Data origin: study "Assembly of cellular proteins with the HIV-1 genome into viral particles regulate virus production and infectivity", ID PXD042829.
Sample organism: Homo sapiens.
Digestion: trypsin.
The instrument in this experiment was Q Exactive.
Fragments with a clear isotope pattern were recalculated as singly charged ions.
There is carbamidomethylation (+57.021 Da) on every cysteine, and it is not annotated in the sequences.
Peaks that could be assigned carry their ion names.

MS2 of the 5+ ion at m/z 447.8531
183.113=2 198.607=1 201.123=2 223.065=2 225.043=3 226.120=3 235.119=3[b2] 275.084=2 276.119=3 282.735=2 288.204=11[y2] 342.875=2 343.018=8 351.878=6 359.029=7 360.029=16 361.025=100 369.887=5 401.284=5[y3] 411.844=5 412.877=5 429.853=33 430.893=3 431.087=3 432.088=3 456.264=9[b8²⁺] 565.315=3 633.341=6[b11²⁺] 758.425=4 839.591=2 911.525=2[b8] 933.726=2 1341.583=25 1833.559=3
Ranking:
* HPIKHQGLPQEVLNENLLR	0.90
Theoretical neutral mass: 2234.2284 Da
Precursor mass error: +0.3 ppm
Explained intensity: 12%
Bond coverage: 5 of 18
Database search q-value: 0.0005
Protein match: Alpha-S1-casein (CSN1S1, P02662)
Location: 19-37
Measured neutral mass: 2234.229 Da